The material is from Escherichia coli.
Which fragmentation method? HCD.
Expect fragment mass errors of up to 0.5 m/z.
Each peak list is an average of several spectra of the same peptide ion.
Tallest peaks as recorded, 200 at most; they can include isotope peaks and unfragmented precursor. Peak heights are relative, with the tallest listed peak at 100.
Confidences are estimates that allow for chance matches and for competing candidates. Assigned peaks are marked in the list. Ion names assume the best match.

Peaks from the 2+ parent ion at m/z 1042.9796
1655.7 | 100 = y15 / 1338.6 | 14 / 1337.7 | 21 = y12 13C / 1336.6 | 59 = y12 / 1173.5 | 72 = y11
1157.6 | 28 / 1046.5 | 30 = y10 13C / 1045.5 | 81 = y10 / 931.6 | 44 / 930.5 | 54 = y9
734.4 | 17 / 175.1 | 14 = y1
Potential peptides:
1. QTSLN[Deamidated]GFYQDNGGDADLLR | probable
2. QTSLNGFYQDN[Deamidated]GGDADLLR | unlikely
Same sequence; the site is what is uncertain.
Chemical formula: C88H133N25O34; Backbone bonds with an ion: 6 of 18; Organism: Escherichia coli; Residues whose order the peaks leave open: Q1-L4, N5-F7, N11-L18